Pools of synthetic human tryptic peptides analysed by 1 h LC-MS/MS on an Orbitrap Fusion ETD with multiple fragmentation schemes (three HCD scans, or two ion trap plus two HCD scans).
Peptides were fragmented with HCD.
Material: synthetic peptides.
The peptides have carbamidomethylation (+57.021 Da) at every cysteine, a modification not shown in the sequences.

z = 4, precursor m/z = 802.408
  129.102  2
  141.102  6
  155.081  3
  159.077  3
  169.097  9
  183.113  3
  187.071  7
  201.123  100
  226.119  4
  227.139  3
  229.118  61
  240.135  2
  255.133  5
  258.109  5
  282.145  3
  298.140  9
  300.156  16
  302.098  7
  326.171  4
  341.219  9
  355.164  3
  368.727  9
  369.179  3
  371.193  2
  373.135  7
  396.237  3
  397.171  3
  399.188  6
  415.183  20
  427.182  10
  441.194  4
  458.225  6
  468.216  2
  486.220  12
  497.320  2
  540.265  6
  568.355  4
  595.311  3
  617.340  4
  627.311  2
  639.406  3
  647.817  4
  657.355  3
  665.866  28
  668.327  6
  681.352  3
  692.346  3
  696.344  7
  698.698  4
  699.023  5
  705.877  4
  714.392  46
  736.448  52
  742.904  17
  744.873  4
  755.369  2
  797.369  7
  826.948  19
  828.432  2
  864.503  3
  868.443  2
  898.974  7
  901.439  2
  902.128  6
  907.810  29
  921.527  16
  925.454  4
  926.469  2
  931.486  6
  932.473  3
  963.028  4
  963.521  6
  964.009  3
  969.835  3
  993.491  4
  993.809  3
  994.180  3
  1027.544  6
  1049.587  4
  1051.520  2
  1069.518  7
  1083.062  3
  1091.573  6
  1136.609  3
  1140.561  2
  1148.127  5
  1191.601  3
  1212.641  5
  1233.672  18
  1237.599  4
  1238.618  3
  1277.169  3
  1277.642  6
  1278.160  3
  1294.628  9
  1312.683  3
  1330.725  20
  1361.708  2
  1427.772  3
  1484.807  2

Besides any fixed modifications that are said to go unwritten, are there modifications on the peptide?
No, there is none to report.

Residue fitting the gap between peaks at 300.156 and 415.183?
A difference of 115.027 is observed; it matches aspartate (D), residue mass 115.027.

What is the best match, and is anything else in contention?
DLADAPAEELQEKGSPAGPPPSQGQPAARPPK, 99%

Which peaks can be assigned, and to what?
201.123 a2
229.118 b2
736.448 y7
714.392 y14^2
907.810 y27^3
665.866 y13^2
415.183 b4
1330.725 y13
826.948 y17^2
1233.672 y12
742.904 y15^2
921.527 y9
300.156 b3
486.220 b5
427.182 internal PAEE
341.219 y3
169.097 internal AP
368.727 y7^2
298.140 internal PAE
898.974 y19^2
187.071 internal AD
1091.573 y22^2
141.102 internal AP-CO
668.327 internal PAEELQ
458.225 a5
540.265 internal PAEEL
931.486 y28^3
1027.544 y21^2
258.109 internal QE
1212.641 y24^2
1049.587 y10
617.340 y12^2
963.028 y20^2
705.877 y14-NH3^2
226.119 internal QP
568.355 y5
657.355 y13-NH3^2
1427.772 y14
1312.683 y26^2
1136.609 y11
369.179 internal APAE
396.237 internal PAAR
1083.062 y22-NH3^2
864.503 y8
969.835 y29^3
397.171 b4-H2O
227.139 y2-NH3
155.081 internal GP
159.077 internal AD-CO
282.145 b3-H2O
1277.169 y25^2
355.164 internal ADAP
371.193 internal ELQ
240.135 internal APA
497.320 y4
129.102 y1-H2O
1484.807 y15

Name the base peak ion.
mz=201.123; ion=a2; description=the first 2 residues (DL), charge 1+, minus CO

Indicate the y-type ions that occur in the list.
y3, y4, y5, y7, y8, y9, y10, y11, y12, y13, y14, y15, y17, y19, y20, y21, y22, y24, y25, y26, y27, y28 and y29.

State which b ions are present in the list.
b2, b3, b4 and b5.